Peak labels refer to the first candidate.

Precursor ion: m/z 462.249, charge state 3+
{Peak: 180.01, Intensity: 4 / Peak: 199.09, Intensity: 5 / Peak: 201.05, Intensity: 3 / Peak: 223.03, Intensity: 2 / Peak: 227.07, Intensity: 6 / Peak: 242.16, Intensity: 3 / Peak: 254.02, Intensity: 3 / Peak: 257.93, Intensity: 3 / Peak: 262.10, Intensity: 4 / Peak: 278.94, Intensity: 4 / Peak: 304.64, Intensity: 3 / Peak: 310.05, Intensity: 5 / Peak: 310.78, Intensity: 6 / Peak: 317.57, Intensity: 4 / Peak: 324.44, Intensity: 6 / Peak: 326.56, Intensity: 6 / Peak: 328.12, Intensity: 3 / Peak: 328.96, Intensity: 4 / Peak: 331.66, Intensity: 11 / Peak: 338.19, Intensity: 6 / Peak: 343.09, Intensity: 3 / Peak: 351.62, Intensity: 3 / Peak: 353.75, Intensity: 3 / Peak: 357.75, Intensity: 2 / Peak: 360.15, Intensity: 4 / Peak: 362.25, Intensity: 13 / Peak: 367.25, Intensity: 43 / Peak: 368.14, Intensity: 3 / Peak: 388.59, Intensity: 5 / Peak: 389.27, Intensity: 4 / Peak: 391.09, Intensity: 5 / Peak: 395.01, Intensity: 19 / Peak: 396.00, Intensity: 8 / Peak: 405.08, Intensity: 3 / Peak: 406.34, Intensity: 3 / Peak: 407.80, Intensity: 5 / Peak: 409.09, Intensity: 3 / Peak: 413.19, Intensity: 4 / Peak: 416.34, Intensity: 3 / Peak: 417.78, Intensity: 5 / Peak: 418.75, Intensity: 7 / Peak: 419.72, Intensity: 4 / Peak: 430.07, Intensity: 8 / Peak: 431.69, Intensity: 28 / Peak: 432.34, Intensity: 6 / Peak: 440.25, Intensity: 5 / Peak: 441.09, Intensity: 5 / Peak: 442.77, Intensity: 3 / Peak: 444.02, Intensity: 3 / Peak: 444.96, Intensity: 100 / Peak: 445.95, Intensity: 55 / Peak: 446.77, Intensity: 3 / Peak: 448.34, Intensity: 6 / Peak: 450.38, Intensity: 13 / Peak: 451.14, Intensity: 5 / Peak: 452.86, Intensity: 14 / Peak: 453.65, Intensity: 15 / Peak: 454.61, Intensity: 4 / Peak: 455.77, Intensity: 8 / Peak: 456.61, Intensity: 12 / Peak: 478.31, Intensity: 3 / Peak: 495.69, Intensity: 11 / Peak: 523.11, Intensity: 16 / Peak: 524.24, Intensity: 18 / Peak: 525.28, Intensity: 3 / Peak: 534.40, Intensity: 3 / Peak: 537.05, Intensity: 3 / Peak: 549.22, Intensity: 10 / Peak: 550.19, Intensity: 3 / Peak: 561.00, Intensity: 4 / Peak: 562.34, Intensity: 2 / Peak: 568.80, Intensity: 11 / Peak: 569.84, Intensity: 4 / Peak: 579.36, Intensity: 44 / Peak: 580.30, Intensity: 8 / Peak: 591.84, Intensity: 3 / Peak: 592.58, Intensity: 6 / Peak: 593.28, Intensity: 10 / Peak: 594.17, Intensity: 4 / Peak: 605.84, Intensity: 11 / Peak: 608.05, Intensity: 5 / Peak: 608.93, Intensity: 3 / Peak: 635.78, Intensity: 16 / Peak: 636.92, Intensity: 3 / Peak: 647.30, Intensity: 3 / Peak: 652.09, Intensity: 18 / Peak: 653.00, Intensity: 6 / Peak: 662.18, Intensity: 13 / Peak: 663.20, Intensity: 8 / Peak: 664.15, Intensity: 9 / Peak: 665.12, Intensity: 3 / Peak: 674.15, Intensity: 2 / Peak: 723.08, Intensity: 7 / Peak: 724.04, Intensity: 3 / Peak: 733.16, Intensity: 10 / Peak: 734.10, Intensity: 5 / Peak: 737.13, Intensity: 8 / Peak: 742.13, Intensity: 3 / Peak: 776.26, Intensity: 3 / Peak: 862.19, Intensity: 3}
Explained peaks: 395.01 is y3+ +GYR, 523.11 is y4+ +Q, 652.09 is y5+ +E, 723.08 is y6+ +A, 362.25 is y6++, 549.22 is b5+, 662.18 is b6+ +L, 331.66 is b6++, 733.16 is b7+ +A, 367.25 is b7++, 431.69 is b8++ +E, 495.69 is b9++ +Q, 524.24 is b10++ +G, 605.84 is b11++ +Y, 444.96 is y8-H2O++, 550.19 is b5+ isotope, 653.00 is y5+ isotope, 724.04 is y6+ isotope, 734.10 is b7+ isotope
Assignment: HQIVALAEQGYR
Estimated probability: 99%
Runners-up: none found
Modifications: none | Molecular formula: C61H97N19O18 | Theoretical neutral mass: 1383.7259 Da | Backbone bonds with an ion: 7 of 11 | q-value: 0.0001 | Residues the ladder does not order: H1-A5

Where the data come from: The digestion used trypsin. Fragmentation = CID. The fragment scans are low resolution (about ±0.5 m/z).